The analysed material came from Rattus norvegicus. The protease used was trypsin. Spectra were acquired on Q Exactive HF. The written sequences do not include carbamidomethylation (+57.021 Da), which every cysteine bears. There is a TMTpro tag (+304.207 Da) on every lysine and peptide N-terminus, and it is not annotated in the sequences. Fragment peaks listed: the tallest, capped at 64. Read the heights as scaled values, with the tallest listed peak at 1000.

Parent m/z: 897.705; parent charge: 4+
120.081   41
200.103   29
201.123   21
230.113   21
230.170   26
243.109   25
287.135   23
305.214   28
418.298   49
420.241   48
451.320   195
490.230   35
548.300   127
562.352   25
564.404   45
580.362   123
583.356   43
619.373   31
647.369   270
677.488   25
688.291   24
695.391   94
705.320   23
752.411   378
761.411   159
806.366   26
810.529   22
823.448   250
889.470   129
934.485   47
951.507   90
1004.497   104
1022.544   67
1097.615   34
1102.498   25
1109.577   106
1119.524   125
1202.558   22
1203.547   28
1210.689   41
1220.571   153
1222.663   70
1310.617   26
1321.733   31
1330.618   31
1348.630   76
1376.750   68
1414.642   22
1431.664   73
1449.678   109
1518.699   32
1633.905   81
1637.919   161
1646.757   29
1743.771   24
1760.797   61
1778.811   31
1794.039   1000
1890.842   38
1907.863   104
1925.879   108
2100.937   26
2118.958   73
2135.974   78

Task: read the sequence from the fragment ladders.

The 4+ precursor at m/z 897.705 corresponds to a neutral mass of 3586.791 Da.

y ions, from the C-terminus, starting at water plus a proton (19.018):
y1 451.320: +432.302 = K(+304.21)
y2 580.362: +129.042 = E
y3 695.391: +115.029 = D
y4 752.411: +57.020 = G
y5 823.448: +71.037 = A
y6 951.507: +128.059 = Q
y7 1022.544: +71.037 = A
y8 1109.577: +87.033 = S
y9 1222.663: +113.086 = L/I
y10 1321.733: +99.070 = V
Beyond the last y ion, up to the whole peptide (MH+): 2266.07 = residues not identified by this step

With a proton (1.007) as the starting point, the b ladder from the N-terminus reads:
b1 420.241: +419.234 = D with the terminal +304.21
b2 548.300: +128.059 = Q
b3 647.369: +99.069 = V
b4 761.411: +114.042 = N
b5 889.470: +128.059 = Q
b6 1004.497: +115.027 = D
b7 1119.524: +115.027 = D
b8 1220.571: +101.047 = T
b9 1348.630: +128.059 = Q
b10 1449.678: +101.048 = T
b? 1778.811: +329.133 = residues not identified by this step
b? 1925.879: +147.068 = F

Across the two ladders, b 1925.879 to the complement of y 1321.733: 341.19 = residues not identified by this step

That gives DQVNQDDTQT<gap 329.133>F<gap 341.19>VLSAQAGDEK; these steps do not settle the rest. Leu and Ile weigh the same, so both are written L.

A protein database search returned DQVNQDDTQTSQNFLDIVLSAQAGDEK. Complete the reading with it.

- SQN: calculated 329.134, observed 329.133
- LDI: calculated 341.195, observed 341.19
The whole peptide comes to 3586.788 Da, against 3586.791 measured.

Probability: 99%
Peak identities:
F immonium: 120.08
internal AQ: 200.10
internal LS: 201.12
internal TQ: 230.11
internal NQ: 243.11
internal SAQ: 287.14
cleaved tag: 305.21
b1: 420.24
y1: 451.32
internal NFLD: 490.23
b2: 548.30
y2-H2O: 562.35
y2: 580.36
a3: 619.37
b3: 647.37
y3: 695.39
y4: 752.41
b4: 761.41
y5: 823.45
b5: 889.47
y6-NH3: 934.49
y6: 951.51
b6: 1004.50
y7: 1022.54
b7-NH3: 1102.50
y8: 1109.58
b7: 1119.52
b8-H2O: 1202.56
b8-NH3: 1203.55
b8: 1220.57
y9: 1222.66
y10: 1321.73
b9-H2O: 1330.62
b9: 1348.63
b10-H2O: 1431.66
b10: 1449.68
b11-H2O: 1518.70
b12-H2O: 1646.76
b13-H2O: 1760.80
b13: 1778.81
b14-H2O: 1907.86
b14: 1925.88
b16-H2O: 2135.97